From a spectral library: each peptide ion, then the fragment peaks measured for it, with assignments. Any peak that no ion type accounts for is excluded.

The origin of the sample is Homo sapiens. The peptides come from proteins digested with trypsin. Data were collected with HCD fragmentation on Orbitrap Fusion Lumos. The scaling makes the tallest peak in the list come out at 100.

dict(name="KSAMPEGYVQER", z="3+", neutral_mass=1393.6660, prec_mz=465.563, peak_list=[(101.07, 12, "Imm-Q"), (102.06, 20, "Imm-E"), (104.05, 14, "Imm-M"), (136.08, 100, "Imm-Y"), (158.09, 8, "y1-NH3"), (175.12, 36, "y1"), (199.11, 9, "b2-NH3"), (227.10, 14, "internal-PE"), (284.12, 7, "internal-PEG"), (304.16, 10, "y2"), (415.19, 8, "y3-NH3"), (418.21, 32, "b4"), (432.22, 44, "y3"), (531.29, 43, "y4"), (701.33, 11, "b7"), (751.37, 21, "y6")])
Estimated confidence: almost certain, 99%

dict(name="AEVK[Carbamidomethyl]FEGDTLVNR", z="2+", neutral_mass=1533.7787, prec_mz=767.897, peak_list=[(102.06, 12, "Imm-E"), (112.09, 5, "Imm-R-NH3"), (120.08, 29, "Imm-F"), (173.09, 23, "a2"), (175.12, 29, "y1"), (201.09, 73, "b2"), (215.14, 27, "internal-TL"), (272.14, 8, "y2-NH3"), (285.19, 19, "internal-VK[Carbamidomethyl]"), (289.16, 12, "y2"), (388.23, 12, "y3"), (468.24, 5, "b4-NH3"), (602.36, 43, "y5"), (618.32, 26, "y10++"), (632.34, 7, "b5"), (667.86, 14, "y11++"), (717.39, 8, "y6"), (774.41, 43, "y7"), (903.45, 55, "y8"), (1050.53, 100, "y9"), (1235.63, 19, "y10")])
Estimated confidence: highly likely, 90%